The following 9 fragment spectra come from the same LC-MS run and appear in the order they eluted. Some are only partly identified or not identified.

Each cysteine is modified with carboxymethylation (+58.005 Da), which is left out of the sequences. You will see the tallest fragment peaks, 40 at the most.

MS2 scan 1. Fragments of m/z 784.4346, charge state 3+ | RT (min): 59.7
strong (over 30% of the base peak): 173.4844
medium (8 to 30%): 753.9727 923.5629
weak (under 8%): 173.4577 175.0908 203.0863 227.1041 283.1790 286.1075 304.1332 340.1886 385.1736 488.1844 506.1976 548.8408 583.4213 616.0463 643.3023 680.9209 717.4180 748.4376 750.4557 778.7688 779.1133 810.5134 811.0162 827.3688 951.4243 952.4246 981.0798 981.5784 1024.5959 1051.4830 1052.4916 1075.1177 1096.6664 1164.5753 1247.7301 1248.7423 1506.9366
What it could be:
1) AMTSDPEIPGKKPESVTPLILK - 90%
Modified residues: none | Monoisotopic mass: 2350.2818 Da | Matched intensity: 38% | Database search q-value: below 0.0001 | Precursor neutral mass: 2350.282 Da | Order taken from the database: A1-M2, P6-E7, P9-K12, P13-T17, P18-K22
Matched peaks: 923.5629 -> y17++; 753.9727 -> y14++; 1075.1177 -> y20++; 1096.6664 -> y10+; 175.0908 -> a2+; 1024.5959 -> y19++; 1506.9366 -> y14+; 203.0863 -> b2+; 981.5784 -> y18++ isotope; 283.1790 -> internal-PGK; 811.0162 -> y15++ isotope; 810.5134 -> y15++; 488.1844 -> b5-H2O+; 340.1886 -> internal-PEI; 304.1332 -> b3+; 548.8408 -> y10++; 506.1976 -> b5+; 981.0798 -> y18++; 778.7688 -> parent-NH3+++; 583.4213 -> y5+; 827.3688 -> b8-H2O+

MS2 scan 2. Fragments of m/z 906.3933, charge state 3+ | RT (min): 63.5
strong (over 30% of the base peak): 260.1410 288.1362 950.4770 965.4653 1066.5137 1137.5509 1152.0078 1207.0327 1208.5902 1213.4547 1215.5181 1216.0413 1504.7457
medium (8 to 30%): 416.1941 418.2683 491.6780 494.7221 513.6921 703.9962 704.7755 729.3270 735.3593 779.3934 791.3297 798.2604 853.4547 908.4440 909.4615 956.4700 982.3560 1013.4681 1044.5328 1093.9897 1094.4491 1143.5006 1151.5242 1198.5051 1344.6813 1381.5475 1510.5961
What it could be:
1) TWQDCDYKDPAQAATGECTVTVAK - 99%
Modified residues: only the fixed ones | Monoisotopic mass: 2716.1633 Da | Matched intensity: 54% | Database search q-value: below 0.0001 | Precursor neutral mass: 2716.158 Da | Order taken from the database: T1-W2, C5-D9, P10-A11, C18-V20, T21-K24
Matched peaks: 965.4653 -> y9+; 1066.5137 -> y10+; 288.1362 -> b2+; 260.1410 -> a2+; 1208.5902 -> y12+; 1137.5509 -> y11+; 1213.4547 -> b9+; 1504.7457 -> y15+; 779.3934 -> y7+; 1381.5475 -> b11+; 908.4440 -> y8+; 1093.9897 -> y20++; 418.2683 -> y4+; 416.1941 -> b3+

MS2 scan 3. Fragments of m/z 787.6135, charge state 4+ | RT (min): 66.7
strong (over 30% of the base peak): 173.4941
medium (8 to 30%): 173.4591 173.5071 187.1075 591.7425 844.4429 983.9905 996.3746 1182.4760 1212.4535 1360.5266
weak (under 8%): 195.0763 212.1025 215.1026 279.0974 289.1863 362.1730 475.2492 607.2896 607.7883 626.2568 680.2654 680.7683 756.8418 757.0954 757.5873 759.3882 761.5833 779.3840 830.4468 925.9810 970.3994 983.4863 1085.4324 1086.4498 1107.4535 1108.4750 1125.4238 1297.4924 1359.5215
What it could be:
1) ALVRPSEHALVDNDGLYDPDCDQQGSFK - 60%
Precursor neutral mass: 3146.425 Da
Matched peaks: 1182.4760 -> y10+; 844.4429 -> b16++; 591.7425 -> y10++; 983.9905 -> b18++ isotope; 983.4863 -> b18++; 970.3994 -> y8+; 1085.4324 -> y9+; 759.3882 -> b14++; 1297.4924 -> y11+; 779.3840 -> b15-NH3++; 925.9810 -> b17++

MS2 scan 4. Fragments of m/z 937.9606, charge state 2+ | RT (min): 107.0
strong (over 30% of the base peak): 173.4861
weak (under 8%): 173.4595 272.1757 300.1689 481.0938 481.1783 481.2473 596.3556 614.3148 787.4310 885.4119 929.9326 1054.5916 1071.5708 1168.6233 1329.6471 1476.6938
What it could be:
1) WLVM(+15.99)CNPGLAEVIAER - 90%
Modified residues: oxidation on M4 | Monoisotopic mass: 1873.9066 Da | Matched intensity: 11% | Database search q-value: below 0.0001 | Precursor neutral mass: 1873.907 Da | Order taken from the database: W1-L2, P7-L9, A10-R16
Matched peaks: 1054.5916 -> y10+; 1329.6471 -> y12+; 1168.6233 -> y11+; 1476.6938 -> y13+; 787.4310 -> y7+; 272.1757 -> a2+; 300.1689 -> b2+

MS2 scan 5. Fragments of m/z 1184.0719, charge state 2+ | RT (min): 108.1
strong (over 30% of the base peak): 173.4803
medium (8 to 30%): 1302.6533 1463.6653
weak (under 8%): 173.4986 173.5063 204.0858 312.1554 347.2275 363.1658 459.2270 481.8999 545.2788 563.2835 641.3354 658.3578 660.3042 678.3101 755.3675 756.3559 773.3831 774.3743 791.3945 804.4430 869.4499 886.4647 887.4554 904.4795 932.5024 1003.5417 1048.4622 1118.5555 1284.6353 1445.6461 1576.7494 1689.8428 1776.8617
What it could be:
1) EVTFNSLLCPSDAGASEQLSLK - 90%
Modified residues: only the fixed ones | Monoisotopic mass: 2366.1312 Da | Matched intensity: 40% | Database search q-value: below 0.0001 | Precursor neutral mass: 2366.129 Da | Order taken from the database: E1-N5, P10-S11, G14-A15, S16-L19, S20-K22
Matched peaks: 1302.6533 -> y13+; 1463.6653 -> y14+; 1576.7494 -> y15+; 1003.5417 -> y10+; 932.5024 -> y9+; 1689.8428 -> y16+; 774.3743 -> b7-NH3+; 312.1554 -> b3-H2O+; 773.3831 -> b7-H2O+; 660.3042 -> b6-H2O+; 886.4647 -> b8-H2O+; 887.4554 -> b8-NH3+; 804.4430 -> y7+; 1445.6461 -> y14-H2O+; 1776.8617 -> y17+; 347.2275 -> y3+; 1048.4622 -> b9-NH3+; 1284.6353 -> y13-H2O+; 459.2270 -> b4-H2O+; 1118.5555 -> y11+; 678.3101 -> b6+; 904.4795 -> b8+; 791.3945 -> b7+; 363.1658 -> internal-TFN

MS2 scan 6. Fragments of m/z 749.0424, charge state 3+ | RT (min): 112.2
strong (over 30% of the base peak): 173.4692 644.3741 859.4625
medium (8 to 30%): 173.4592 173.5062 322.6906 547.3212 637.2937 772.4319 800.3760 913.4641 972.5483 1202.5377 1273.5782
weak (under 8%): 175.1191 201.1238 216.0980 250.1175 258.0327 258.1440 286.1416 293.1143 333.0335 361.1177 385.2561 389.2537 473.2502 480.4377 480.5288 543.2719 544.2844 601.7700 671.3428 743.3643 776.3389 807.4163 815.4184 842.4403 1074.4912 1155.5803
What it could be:
1) LGDSGIQELCQALSQPGTTLR - 99%
Modified residues: only the fixed ones | Monoisotopic mass: 2244.1056 Da | Matched intensity: 63% | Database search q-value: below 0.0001 | Precursor neutral mass: 2244.105 Da | Order taken from the database: L1-D3, S4-I6, G17-T18, T19-L20
Matched peaks: 644.3741 -> y6+; 859.4625 -> y8+; 1273.5782 -> b12+; 772.4319 -> y7+; 972.5483 -> y9+; 322.6906 -> y6++; 800.3760 -> b8+; 913.4641 -> b9+; 547.3212 -> y5+; 1202.5377 -> b11+; 175.1191 -> y1+; 543.2719 -> b6+; 842.4403 -> y8-NH3+; 1074.4912 -> b10+; 201.1238 -> internal-LS; 671.3428 -> b7+; 216.0980 -> internal-SQ; 286.1416 -> b3+; 361.1177 -> internal-CQA; 743.3643 -> parent-NH3+++; 389.2537 -> y3+; 258.1440 -> a3+

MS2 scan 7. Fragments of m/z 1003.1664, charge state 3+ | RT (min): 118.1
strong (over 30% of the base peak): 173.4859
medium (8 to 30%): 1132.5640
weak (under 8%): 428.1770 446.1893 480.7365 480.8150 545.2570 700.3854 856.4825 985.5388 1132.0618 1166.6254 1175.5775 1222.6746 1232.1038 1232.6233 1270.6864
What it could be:
1) TDSAAVLSPGSGVSFTCVATLEGVHFQLR - 90%
Modified residues: only the fixed ones | Monoisotopic mass: 3006.4757 Da | Matched intensity: 22% | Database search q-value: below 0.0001 | Precursor neutral mass: 3006.477 Da | Order taken from the database: T1-A5, P9-V18, A19-L21, G23-V24, H25-R29
Matched peaks: 1132.5640 -> y21++ isotope; 1132.0618 -> y21++; 1175.5775 -> y22++; 545.2570 -> b6+; 700.3854 -> y5+; 428.1770 -> b5-H2O+; 1232.1038 -> y23++; 446.1893 -> b5+; 1270.6864 -> y11+; 985.5388 -> y8+; 856.4825 -> y7+

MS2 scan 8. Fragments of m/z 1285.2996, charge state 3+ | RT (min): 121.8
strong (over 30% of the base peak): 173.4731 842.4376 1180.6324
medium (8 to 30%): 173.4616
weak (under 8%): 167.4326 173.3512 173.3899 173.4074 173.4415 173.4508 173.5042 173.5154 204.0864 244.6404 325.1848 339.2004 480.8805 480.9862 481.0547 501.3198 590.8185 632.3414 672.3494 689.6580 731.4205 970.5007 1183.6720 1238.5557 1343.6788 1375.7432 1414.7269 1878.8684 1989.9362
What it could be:
1) QVYQIVKPLNPNFCFLQCTSAYPLQPEDVNLR - 90%
Modified residues: only the fixed ones | Monoisotopic mass: 3852.8855 Da | Matched intensity: 38% | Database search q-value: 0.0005 | Precursor neutral mass: 3852.877 Da | Order taken from the database: Q1-I5, K7-N10, P11-S20, P23-L24, P26-D28, V29-R32
Matched peaks: 842.4376 -> y7+; 1180.6324 -> y10+; 1343.6788 -> y11+; 1183.6720 -> b10+; 632.3414 -> b5+; 672.3494 -> y11++; 339.2004 -> internal-PLQ; 1414.7269 -> y12+; 970.5007 -> y8+; 501.3198 -> y4+; 731.4205 -> b6+; 590.8185 -> y10++; 325.1848 -> internal-PLN

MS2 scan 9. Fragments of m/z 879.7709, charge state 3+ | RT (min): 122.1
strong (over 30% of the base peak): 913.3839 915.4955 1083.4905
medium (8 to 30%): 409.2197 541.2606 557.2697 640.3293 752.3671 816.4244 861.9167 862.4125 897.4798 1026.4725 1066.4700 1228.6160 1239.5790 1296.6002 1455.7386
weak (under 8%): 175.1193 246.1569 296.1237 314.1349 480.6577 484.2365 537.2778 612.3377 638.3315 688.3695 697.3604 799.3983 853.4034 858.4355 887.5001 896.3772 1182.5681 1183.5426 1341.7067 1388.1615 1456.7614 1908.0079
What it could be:
1) ELGAFGLQVPSELGGVGLCNTQYAR - 99%
Modified residues: only the fixed ones | Monoisotopic mass: 2636.2905 Da | Matched intensity: 87% | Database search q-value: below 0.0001 | Precursor neutral mass: 2636.291 Da | Order taken from the database: E1-L7, P10-E12
Matched peaks: 1083.4905 -> y9+; 913.3839 -> y7+; 915.4955 -> b9+; 1026.4725 -> y8+; 1296.6002 -> y12+; 862.4125 -> y16++ isotope; 752.3671 -> y6+; 897.4798 -> b9-H2O+; 861.9167 -> y16++; 409.2197 -> y3+; 1228.6160 -> b12+; 1239.5790 -> y11+; 541.2606 -> internal-PSELGG; 816.4244 -> b8+; 1066.4700 -> y9-NH3+; 1455.7386 -> b15+; 557.2697 -> b6-H2O+; 175.1193 -> y1+; 688.3695 -> b7+; 537.2778 -> y4+; 638.3315 -> y5+; 246.1569 -> y2+; 314.1349 -> internal-PSE; 887.5001 -> a9+; 1182.5681 -> y10+; 1341.7067 -> b13+; 296.1237 -> internal-PSE-H2O; 853.4034 -> y16-NH3++; 799.3983 -> b8-NH3+

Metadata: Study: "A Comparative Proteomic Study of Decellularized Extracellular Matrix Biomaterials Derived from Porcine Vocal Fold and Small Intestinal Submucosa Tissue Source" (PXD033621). Sample origin: Sus scrofa. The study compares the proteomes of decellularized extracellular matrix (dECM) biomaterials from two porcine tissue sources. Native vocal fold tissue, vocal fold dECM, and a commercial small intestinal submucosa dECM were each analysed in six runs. Recorded for this sample: material: vocal fold; treatment: native (not decellularized). Enzyme used for proteolysis: trypsin. Run on Orbitrap Fusion.